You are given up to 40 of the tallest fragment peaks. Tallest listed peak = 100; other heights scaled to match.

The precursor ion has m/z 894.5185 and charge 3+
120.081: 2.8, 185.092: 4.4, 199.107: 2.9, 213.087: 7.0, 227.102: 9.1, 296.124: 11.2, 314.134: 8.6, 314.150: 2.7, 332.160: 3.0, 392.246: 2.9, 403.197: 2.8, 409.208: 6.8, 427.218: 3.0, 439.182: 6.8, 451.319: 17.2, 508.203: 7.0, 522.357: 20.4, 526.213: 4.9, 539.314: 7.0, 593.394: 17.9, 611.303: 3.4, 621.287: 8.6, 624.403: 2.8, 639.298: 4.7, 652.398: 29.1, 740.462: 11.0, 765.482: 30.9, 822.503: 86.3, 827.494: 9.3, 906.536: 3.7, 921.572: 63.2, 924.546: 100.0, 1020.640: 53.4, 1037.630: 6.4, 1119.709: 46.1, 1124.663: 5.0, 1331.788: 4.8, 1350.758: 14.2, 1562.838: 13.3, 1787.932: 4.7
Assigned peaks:
ion	m/z
y1 +K[+304.2071]	451.319
y2 +A	522.357
y3 +A	593.394
y4 +F	740.462
y5 +S	827.494
y6 +P	924.546
y7 +L	1037.630
y8 +S	1124.663
y10 +PE	1350.758
y12 +PD	1562.838
b1 +[+304.2071]-S	392.246
b2 +F	539.314
b3 +L	652.398
b4 +I	765.482
b5 +G	822.503
b6 +V	921.572
b7 +V	1020.640
b8 +V	1119.709
b10 +PD	1331.788
y6-H2O	906.536
a3	624.403
internal PS	185.092
internal PE-CO	199.107
internal PD	213.087
internal PE	227.102
internal PES-H2O	296.124
internal PES	314.134
internal PSF-H2O	314.150
internal PSF	332.160
internal PSFA	403.197
internal VPDP	409.208
internal PESL	427.218
internal PDPE	439.182
internal PDPES	526.213
internal PESLPS	611.303
internal PDPESL	639.298
immonium F	120.081
Assignment: [+304.2071]-SFLIGVVVPDPESLPSFAAK[+304.2071]
Reliability: confident, 99%
Modifications: a TMTpro tag on the N-terminus and a TMTpro tag on K20
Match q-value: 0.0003
Protein match: Long-chain-fatty-acid--CoA ligase 5 (Acsl5, O88813)
Protein positions: 580-599
Taxon: Rattus norvegicus
Observed mass: 2680.534 Da

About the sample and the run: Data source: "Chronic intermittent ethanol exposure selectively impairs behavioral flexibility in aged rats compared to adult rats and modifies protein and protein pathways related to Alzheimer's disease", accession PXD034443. The specimen is from Rattus norvegicus. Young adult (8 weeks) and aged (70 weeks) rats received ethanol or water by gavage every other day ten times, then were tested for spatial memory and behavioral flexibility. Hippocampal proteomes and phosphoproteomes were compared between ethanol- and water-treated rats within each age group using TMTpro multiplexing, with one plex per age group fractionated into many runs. Sample details: material: hippocampus; time: aged (70 weeks old at start); tmt mix: ethanol gavage and water gavage rats; fraction: 18. Cleaved with trypsin. Instrument: Q Exactive HF.